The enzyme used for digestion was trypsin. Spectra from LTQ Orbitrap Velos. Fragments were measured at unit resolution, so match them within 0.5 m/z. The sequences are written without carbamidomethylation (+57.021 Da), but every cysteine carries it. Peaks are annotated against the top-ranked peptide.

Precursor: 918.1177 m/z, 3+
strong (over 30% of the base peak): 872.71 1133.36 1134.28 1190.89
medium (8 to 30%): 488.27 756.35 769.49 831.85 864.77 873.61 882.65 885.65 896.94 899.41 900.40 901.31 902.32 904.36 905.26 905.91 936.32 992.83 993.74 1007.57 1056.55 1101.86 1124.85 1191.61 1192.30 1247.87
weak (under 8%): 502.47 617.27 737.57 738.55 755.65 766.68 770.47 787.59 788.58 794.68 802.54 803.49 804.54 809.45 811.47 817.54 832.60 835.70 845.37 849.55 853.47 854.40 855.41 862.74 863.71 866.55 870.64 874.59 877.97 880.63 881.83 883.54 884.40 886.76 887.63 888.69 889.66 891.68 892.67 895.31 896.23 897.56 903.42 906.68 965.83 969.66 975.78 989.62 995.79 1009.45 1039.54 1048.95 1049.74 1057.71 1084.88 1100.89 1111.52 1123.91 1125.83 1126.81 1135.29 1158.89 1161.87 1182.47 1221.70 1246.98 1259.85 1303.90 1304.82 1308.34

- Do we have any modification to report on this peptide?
  Yes, namely oxidation on M18.

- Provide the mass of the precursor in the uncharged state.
  By the relation M = (m/z − 1.00728) × 3, M is 2751.331 Da.

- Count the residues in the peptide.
  25 amino acid residues.

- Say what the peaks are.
  502.47 → y4
803.49 → y7
1007.57 → y9
1221.70 → y11
936.32 → y16²⁺
992.83 → y17²⁺
1133.36 → y20²⁺
1190.89 → y21²⁺
488.27 → b5
769.49 → b8
882.65 → b9
831.85 → b23³⁺ or y22³⁺
770.47 → b8 iso1
804.54 → y7 iso1
883.54 → b9 iso1

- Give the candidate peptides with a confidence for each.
  SGDIDPAIIFHLHDTLGM[Oxidation]SVDQINK
How sure: 0.99
Close rivals: none in contention

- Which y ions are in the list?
  y4, y7, y9, y11, y16, y17, y20 and y21.

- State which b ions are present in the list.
  b5, b8 and b9.